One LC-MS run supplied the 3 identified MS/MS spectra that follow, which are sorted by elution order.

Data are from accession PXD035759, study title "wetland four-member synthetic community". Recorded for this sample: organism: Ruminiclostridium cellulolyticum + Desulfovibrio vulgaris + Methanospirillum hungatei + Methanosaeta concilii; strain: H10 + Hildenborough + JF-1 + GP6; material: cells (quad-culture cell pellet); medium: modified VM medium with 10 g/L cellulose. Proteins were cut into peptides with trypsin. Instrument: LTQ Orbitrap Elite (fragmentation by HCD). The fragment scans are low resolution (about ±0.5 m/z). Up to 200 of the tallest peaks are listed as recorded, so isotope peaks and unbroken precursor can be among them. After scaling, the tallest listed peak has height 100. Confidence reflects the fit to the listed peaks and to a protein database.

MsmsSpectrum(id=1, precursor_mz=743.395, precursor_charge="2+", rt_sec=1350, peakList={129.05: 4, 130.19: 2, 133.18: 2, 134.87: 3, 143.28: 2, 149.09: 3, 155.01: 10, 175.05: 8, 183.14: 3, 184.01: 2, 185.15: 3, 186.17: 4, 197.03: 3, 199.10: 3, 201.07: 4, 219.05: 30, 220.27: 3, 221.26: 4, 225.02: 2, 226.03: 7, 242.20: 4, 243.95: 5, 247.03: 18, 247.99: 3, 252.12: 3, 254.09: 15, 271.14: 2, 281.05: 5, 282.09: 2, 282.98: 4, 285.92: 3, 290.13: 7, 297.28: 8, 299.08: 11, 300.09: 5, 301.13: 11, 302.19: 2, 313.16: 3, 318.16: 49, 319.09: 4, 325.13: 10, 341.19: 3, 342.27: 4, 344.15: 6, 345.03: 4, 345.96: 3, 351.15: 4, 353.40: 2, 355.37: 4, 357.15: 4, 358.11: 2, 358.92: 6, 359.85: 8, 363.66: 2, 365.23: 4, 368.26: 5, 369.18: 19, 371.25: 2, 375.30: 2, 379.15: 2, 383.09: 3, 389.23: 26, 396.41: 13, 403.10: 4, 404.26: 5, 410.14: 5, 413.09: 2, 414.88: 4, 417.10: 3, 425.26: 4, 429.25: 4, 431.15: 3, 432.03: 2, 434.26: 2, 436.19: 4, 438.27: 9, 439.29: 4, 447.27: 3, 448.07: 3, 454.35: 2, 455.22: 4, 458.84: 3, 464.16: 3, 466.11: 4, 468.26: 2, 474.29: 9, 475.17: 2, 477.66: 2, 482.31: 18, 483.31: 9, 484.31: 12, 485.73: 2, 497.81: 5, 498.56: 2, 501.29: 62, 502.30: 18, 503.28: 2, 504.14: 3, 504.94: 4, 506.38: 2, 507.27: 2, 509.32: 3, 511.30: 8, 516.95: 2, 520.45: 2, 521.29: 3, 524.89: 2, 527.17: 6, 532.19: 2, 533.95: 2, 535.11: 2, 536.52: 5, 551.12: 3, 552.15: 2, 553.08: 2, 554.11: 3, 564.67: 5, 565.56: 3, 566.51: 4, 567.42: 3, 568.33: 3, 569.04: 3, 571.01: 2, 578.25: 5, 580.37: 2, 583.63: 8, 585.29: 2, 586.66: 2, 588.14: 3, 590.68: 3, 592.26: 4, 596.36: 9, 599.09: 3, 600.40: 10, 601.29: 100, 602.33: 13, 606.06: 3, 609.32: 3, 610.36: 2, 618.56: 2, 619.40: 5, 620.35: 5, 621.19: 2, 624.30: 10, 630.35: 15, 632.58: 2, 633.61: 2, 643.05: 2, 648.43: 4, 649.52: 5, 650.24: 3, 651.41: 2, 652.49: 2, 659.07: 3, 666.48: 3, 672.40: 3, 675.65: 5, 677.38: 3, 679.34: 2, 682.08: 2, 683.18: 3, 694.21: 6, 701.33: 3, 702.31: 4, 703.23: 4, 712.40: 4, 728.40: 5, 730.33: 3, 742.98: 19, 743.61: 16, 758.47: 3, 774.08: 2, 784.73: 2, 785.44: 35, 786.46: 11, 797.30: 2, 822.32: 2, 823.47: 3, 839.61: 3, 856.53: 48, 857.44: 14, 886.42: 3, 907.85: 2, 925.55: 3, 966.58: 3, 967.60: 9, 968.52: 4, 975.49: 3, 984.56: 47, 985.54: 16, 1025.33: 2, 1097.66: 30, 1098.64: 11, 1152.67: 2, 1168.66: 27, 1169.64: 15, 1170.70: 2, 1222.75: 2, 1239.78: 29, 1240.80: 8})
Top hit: M(ox)VAALQAGQVPTQR
Probability correct: 0.99
Modifications: oxidation on M1 | Calculated mass: 1484.7769 Da | Cleavages seen: 10 of 13 | Organism: Ruminiclostridium cellulolyticum | Measured neutral mass: 1484.775 Da | Order not fixed by the main ion series: M1-V2, T12-R14
Ions assigned: 404.26 is y3, 501.29 is y4, 600.40 is y5, 728.40 is y6, 785.44 is y7, 856.53 is y8, 984.56 is y9, 1097.66 is y10, 1168.66 is y11, 1239.78 is y12, 247.03 is b2, 318.16 is b3, 389.23 is b4, 502.30 is b5, 630.35 is b6, 701.33 is b7, 758.47 is b8, 886.42 is b9, 985.54 is b10, 966.58 is y9-H2O, 301.13 is b3-NH3, 371.25 is b4-H2O, 219.05 is a2, 474.29 is a5, 484.31 is b5-H2O or y4-NH3, 967.60 is b10-H2O or y9-NH3, 503.28 is b5 iso1, 786.46 is y7 iso1, 857.44 is y8 iso1, 1098.64 is y10 iso1, 1169.64 is y11 iso1, 1240.80 is y12 iso1

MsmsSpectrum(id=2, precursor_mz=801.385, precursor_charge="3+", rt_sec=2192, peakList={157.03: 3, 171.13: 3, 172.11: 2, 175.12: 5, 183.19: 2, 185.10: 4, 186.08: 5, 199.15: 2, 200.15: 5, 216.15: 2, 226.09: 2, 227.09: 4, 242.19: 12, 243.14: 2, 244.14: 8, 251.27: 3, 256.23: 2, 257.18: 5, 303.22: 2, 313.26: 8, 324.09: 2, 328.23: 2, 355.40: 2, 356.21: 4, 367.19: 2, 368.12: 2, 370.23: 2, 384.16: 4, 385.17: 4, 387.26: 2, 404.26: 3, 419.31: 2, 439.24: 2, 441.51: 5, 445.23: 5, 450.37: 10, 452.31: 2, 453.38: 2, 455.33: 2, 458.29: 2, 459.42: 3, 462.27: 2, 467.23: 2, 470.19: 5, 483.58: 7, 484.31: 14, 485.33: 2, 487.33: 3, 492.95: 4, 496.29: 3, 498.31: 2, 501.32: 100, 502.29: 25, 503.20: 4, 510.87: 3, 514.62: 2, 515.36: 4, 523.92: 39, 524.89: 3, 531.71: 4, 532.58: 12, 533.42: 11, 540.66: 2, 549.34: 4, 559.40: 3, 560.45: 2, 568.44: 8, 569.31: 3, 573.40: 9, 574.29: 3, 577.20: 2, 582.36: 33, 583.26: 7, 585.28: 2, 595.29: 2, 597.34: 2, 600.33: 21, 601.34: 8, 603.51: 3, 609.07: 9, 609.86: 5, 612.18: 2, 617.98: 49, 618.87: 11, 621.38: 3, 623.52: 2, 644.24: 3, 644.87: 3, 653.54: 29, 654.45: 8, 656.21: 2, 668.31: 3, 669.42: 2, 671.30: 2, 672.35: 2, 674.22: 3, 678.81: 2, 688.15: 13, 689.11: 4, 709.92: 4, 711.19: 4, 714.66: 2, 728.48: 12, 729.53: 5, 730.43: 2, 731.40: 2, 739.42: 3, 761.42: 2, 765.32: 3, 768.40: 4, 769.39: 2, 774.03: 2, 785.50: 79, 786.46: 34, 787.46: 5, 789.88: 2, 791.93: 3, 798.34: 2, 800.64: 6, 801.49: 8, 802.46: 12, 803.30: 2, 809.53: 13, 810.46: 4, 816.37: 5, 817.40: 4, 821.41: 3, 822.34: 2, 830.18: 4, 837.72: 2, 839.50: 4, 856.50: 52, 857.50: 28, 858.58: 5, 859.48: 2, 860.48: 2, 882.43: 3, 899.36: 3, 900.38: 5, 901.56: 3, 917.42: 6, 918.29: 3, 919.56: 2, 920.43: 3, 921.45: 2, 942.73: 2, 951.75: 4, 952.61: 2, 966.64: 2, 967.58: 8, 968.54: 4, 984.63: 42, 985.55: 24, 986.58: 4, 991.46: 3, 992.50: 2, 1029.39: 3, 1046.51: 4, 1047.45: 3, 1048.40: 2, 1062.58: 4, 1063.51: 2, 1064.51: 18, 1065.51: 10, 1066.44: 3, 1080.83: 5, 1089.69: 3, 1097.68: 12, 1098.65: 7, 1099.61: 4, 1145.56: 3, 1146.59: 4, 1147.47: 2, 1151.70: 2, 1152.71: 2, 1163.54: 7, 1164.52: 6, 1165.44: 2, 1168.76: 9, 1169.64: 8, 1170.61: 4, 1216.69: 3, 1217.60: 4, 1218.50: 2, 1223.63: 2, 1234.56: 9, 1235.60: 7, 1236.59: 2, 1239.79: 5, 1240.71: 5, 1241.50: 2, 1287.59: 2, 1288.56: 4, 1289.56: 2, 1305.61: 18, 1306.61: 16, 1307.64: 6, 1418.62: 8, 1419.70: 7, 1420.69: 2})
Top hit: QDPEW(diox)QTM(ox)VAALQAGQVPTQR
Probability correct: 0.85
Modifications: dioxidation on W5 and oxidation on M8 | Calculated mass: 2401.1332 Da | Cleavages seen: 17 of 20 | Organism: Ruminiclostridium cellulolyticum | Measured neutral mass: 2401.133 Da | Order not fixed by the main ion series: Q1-D2, P3-E4, W5-Q6
Ions assigned: 175.12 is y1, 303.22 is y2, 404.26 is y3, 501.32 is y4, 600.33 is y5, 728.48 is y6, 785.50 is y7, 856.50 is y8, 984.63 is y9, 1097.68 is y10, 1168.76 is y11, 1239.79 is y12, 244.14 is b2, 470.19 is b4, 816.37 is b6, 917.42 is b7, 1064.51 is b8, 1163.54 is b9, 1234.56 is b10, 617.98 is b10^2, 1305.61 is b11, 653.54 is b11^2, 1418.62 is b12, 809.53 is b14^2, 484.31 is y4-NH3, 1145.56 is b9-H2O, 609.07 is b10-H2O^2, 216.15 is a2, 313.26 is a3, 582.36 is y5-H2O or b9^2, 485.33 is y4-NH3 iso1, 502.29 is y4 iso1, 601.34 is y5 iso1, 729.53 is y6 iso1, 786.46 is y7 iso1, 857.50 is y8 iso1, 918.29 is b7 iso1, 985.55 is y9 iso1, 1065.51 is b8 iso1, 1098.65 is y10 iso1, 1164.52 is b9 iso1, 1169.64 is y11 iso1, 1235.60 is b10 iso1, 1306.61 is b11 iso1, 1419.70 is b12 iso1

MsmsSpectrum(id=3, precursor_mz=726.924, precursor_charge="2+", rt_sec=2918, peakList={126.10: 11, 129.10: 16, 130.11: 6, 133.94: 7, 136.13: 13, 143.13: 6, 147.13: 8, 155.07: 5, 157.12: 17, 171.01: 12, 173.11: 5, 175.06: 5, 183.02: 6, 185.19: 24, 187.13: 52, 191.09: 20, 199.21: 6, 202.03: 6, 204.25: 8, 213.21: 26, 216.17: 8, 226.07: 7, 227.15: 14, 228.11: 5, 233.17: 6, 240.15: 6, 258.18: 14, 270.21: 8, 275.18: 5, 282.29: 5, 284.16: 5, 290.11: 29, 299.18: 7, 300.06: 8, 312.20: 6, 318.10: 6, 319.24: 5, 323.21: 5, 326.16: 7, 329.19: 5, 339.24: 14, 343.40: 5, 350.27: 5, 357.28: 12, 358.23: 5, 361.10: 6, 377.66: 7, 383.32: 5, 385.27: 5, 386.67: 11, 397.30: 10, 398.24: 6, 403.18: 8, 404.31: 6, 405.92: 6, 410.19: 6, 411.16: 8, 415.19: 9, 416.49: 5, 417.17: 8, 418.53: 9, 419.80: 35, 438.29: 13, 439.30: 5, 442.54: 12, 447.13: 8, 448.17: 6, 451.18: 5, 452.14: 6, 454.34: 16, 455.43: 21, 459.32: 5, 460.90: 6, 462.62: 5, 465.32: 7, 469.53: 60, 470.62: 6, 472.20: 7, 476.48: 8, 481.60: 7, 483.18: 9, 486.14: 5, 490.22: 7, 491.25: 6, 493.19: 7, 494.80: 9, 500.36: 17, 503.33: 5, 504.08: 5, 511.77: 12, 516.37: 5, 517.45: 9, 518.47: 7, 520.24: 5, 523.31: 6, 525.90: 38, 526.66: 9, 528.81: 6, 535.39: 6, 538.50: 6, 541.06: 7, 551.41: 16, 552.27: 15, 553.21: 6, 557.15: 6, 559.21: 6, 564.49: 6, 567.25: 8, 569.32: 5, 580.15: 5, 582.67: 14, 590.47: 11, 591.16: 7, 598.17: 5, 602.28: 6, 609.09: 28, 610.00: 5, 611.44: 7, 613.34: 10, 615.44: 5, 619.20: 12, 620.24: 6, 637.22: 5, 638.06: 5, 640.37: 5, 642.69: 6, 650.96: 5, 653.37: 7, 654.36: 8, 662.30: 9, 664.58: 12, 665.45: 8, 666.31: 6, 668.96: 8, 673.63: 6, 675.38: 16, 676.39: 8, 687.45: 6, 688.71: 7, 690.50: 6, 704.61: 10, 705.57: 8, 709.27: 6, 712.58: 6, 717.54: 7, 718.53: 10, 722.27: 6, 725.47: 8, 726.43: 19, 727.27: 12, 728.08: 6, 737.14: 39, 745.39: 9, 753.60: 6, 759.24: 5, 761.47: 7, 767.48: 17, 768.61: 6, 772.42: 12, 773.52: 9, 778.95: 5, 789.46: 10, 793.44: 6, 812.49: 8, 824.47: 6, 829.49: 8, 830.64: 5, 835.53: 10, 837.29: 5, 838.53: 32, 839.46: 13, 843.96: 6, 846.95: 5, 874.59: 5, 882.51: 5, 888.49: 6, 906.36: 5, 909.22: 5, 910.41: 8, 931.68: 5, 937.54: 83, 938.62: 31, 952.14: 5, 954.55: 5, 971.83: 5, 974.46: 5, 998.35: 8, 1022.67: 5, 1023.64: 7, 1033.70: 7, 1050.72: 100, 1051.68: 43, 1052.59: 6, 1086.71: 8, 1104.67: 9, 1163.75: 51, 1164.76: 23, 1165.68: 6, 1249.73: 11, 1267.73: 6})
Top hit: SKGINPGLAVIIVGD
Probability correct: 0.99
Modifications: none | Calculated mass: 1451.8348 Da | Cleavages seen: 9 of 14 | Organism: Ruminiclostridium cellulolyticum | Measured neutral mass: 1451.833 Da | Order not fixed by the main ion series: S1-K2, G3-N5, P6-G7, G14-D15
Ions assigned: 191.09 is y2, 290.11 is y3, 403.18 is y4, 516.37 is y5, 615.44 is y6, 216.17 is b2, 500.36 is b5, 654.36 is b7, 767.48 is b8, 838.53 is b9, 419.80 is b9^2, 937.54 is b10, 469.53 is b10^2, 1050.72 is b11, 525.90 is b11^2, 1163.75 is b12, 173.11 is y2-H2O, 385.27 is y4-H2O, 199.21 is b2-NH3, 768.61 is b8 iso1, 839.46 is b9 iso1, 938.62 is b10 iso1, 1051.68 is b11 iso1, 1164.76 is b12 iso1